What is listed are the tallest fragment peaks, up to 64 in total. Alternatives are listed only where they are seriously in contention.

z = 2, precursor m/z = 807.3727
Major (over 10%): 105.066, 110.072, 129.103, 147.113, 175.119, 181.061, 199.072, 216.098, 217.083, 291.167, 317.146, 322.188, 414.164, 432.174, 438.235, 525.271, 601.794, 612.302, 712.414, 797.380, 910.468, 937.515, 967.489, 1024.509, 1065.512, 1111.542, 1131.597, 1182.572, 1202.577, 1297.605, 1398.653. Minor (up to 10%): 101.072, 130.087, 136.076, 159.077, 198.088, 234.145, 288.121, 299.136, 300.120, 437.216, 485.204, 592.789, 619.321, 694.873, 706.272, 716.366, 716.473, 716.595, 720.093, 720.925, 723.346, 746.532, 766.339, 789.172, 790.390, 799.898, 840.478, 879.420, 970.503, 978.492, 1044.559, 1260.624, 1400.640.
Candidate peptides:
#1 SQTDASGGLGQSSFGSK (99%)
Chemical formula: C65H104N20O28; Calculated monoisotopic mass: 1612.7329 Da; Mass error: -1.3 ppm; Share of listed intensity explained: 68%; Backbone bonds with an ion: 14 of 16; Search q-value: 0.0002; Measured neutral mass: 1612.731 Da; Residues the ladder does not order: S1-Q2, G10-Q11
Identified fragments: 797.380 y8; 216.098 b2; 1111.542 y12; 1024.509 y11; 1398.653 y15; 612.302 y6; 967.489 y10; 1182.572 y13; 1297.605 y14; 129.103 y1-H2O; 291.167 y3; 525.271 y5; 438.235 y4; 317.146 b3; 199.072 b2-NH3; 414.164 b4-H2O; 217.083 internal TD; 432.174 b4; 910.468 y9; 147.113 y1; 288.121 internal TDA; 485.204 b5-H2O; 234.145 y2; 130.087 y1-NH3; 159.077 internal AS; 101.072 imm. Q; 300.120 b3-NH3; 198.088 b2-H2O; 299.136 b3-H2O

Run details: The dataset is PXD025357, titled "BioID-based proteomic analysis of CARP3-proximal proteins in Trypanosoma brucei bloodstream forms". Material from Trypanosoma brucei was analysed. Experimental condition: material: cells; time: bloodstream form. Digestion: trypsin. Analysis was carried out on Q Exactive. Charge deconvolution was applied to those fragments whose charge was readable.